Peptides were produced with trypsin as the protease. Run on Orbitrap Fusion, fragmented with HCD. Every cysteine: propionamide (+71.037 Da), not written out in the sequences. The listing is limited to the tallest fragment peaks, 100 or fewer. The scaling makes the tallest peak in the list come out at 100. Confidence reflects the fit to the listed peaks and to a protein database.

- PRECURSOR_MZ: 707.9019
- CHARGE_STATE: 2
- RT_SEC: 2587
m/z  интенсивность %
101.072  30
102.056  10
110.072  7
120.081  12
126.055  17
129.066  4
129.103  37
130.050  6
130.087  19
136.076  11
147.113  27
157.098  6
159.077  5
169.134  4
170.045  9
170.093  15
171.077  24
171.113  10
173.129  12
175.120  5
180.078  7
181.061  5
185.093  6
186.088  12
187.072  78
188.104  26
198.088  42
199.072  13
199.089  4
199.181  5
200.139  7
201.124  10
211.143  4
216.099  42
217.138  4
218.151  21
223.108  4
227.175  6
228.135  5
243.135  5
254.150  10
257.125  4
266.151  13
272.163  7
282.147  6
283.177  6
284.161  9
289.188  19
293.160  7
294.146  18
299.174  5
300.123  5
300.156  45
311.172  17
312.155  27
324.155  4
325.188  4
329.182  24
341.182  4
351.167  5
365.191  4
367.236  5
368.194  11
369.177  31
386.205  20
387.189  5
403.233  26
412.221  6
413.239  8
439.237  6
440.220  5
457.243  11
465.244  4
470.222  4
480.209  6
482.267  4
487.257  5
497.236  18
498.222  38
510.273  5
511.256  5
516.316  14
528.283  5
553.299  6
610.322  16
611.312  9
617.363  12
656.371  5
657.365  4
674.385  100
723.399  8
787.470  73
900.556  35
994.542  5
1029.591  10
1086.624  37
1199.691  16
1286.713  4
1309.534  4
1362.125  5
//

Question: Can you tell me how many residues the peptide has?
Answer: Its length is 14 residues.

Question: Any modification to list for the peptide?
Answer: No reportable modification.

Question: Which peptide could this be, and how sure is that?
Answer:
1. QSLGELIGTLNAAK | 99%

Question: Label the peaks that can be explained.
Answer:
* 674.385 = y7
* 187.072 = int. GE
* 787.470 = y8
* 300.156 = int. LGE
* 216.099 = b2
* 198.088 = b2-H2O
* 498.222 = b5-NH3
* 1086.624 = y11
* 129.103 = y1-H2O
* 900.556 = y9
* 369.177 = b4-NH3
* 101.072 = a1
* 312.155 = b3-NH3
* 147.113 = y1
* 403.233 = y4
* 188.104 = a2
* 329.182 = b3
* 218.151 = y2
* 386.205 = b4
* 289.188 = y3
* 130.087 = y1-NH3
* 497.236 = b5-H2O
* 311.172 = b3-H2O
* 610.322 = b6-H2O
* 516.316 = y5
* 199.072 = b2-NH3
* 617.363 = y6
* 186.088 = int. NA
* 368.194 = b4-H2O
* 1029.591 = y10
* 102.056 = immonium E
* 171.113 = int. LG
* 201.124 = y2-NH3
* 611.312 = b6-NH3
* 413.239 = int. LGEL
* 723.399 = b7-H2O
* 272.163 = y3-NH3
* 200.139 = y2-H2O
* 282.147 = int. LGE-H2O
* 227.175 = int. LI
* 159.077 = int. GT
* 299.174 = int. LNA
* 387.189 = int. SLGE
* 243.135 = int. EL
* 199.181 = int. LI-CO
* 656.371 = y7-H2O
* 228.135 = int. LN
* 657.365 = y7-NH3
* 257.125 = int. NAA